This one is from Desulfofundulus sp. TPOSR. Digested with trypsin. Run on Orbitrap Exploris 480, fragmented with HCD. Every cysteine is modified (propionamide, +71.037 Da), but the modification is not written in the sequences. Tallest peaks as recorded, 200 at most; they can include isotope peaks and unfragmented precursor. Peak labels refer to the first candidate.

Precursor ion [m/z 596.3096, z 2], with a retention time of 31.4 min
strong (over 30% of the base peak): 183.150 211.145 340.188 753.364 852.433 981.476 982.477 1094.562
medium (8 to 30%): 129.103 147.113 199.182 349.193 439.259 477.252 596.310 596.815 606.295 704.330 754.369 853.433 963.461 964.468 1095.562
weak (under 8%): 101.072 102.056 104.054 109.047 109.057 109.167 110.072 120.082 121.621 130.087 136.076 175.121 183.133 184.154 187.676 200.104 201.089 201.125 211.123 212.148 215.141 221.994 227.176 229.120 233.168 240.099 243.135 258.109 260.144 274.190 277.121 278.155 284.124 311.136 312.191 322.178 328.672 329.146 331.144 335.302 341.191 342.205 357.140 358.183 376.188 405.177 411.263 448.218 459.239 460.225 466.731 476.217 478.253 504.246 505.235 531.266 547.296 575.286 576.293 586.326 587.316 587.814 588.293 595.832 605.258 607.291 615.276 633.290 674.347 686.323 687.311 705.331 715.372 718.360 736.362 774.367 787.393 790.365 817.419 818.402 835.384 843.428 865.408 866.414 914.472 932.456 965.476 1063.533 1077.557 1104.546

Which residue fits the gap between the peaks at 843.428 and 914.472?
The separation is 71.044, consistent with alanine (A) at residue mass 71.037.

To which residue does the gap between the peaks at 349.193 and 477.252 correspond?
Difference 128.059, in line with glutamine (Q) (residue mass 128.059).

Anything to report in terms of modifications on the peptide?
The answer is no.

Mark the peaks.
147.113 (y1), 278.155 (y2), 349.193 (y3), 477.252 (y4), 606.295 (y5), 753.364 (y6), 852.433 (y7), 981.476 (y8), 1094.562 (y9), 211.145 (b2), 340.188 (b3), 439.259 (b4), 586.326 (b5), 715.372 (b6), 843.428 (b7), 914.472 (b8), 129.103 (y1-H2O), 130.087 (y1-NH3), 260.144 (y2-H2O), 459.239 (y4-H2O), 460.225 (y4-NH3), 963.461 (y8-H2O), 322.178 (b3-H2O), 183.150 (a2), 312.191 (a3), 411.263 (a4), 596.310 (precursor 2+), 200.104 (internal QA), 201.125 (internal EV-CO), 215.141 (internal LE-CO), 229.120 (internal EV), 240.099 (internal EQ-H2O), 243.135 (internal LE), 258.109 (internal EQ), 277.121 (internal FE), 311.136 (internal EQA-H2O), 329.146 (internal EQA), 331.144 (internal QAM), 342.205 (internal LEV), 376.188 (internal EVF), 405.177 (internal FEQ), 476.217 (internal FEQA), 504.246 (internal VFEQ), 505.235 (internal EVFE), 101.072 (Q immonium), 102.056 (E immonium), 104.054 (M immonium), 120.082 (F immonium), 184.154 (a2 isotope), 212.148 (b2 isotope), 341.191 (b3 isotope), 478.253 (y4 isotope), 596.815 (precursor 2+ isotope), 754.369 (y6 isotope), 853.433 (y7 isotope), 964.468 (y8-H2O isotope), 965.476 (y8-H2O 2nd isotope), 982.477 (y8 isotope), 1095.562 (y9 isotope)

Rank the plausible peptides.
PLEVFEQAMK
Match probability: 99%

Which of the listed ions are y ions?
y1, y2, y3, y4, y5, y6, y7, y8 and y9.

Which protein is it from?
Small ribosomal subunit protein uS7 (rpsG, A0A1M6LYQ8, Desulfofundulus thermosubterraneus), residues 58 to 67.

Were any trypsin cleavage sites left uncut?
It has none.

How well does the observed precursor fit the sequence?
We calculate m/z 596.3075, so the error is +3.4 ppm.